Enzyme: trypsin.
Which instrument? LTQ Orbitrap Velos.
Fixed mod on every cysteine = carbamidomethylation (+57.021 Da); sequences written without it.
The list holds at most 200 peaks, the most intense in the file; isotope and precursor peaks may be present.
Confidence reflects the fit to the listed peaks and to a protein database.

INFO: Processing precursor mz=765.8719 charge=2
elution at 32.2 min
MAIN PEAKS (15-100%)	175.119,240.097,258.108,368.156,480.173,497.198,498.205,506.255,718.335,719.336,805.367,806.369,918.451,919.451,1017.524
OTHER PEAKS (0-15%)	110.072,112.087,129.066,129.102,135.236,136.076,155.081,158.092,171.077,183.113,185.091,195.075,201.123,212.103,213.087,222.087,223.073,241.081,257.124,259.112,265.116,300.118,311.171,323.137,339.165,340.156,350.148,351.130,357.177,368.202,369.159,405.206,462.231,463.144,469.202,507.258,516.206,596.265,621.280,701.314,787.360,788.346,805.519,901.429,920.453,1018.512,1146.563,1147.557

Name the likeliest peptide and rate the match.
QQQEVISPDTTER (prob. 99%)

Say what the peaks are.
- Imm-R-NH3, 112.087
- y1-NH3, 158.092
- y1, 175.119
- internal IS-H2O, 183.113
- internal SP, 185.091
- internal IS, 201.123
- internal PD, 213.087
- b2-NH3, 240.097
- b2, 257.124
- internal QE, 258.108
- internal QE 13C, 259.112
- internal SPD, 300.118
- internal QEV-H2O, 339.165
- internal QEV, 357.177
- b3-NH3, 368.156
- b3-NH3 13C, 369.159
- y3, 405.206
- b4-NH3, 497.198
- b4-NH3 13C, 498.205
- y4, 506.255
- y4 13C, 507.258
- b5-NH3, 596.265
- y5, 621.280
- y6-NH3, 701.314
- y6, 718.335
- y6 13C, 719.336
- y7-H2O, 787.360
- y7-NH3, 788.346
- y7, 805.367
- y7 13C, 806.369
- y8-NH3, 901.429
- y8, 918.451
- y8 13C, 919.451
- y8 13C2, 920.453
- y9, 1017.524
- y10, 1146.563
- y10 13C, 1147.557

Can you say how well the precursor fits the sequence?
With a calculated m/z of 765.8734, the error comes to -1.9 ppm.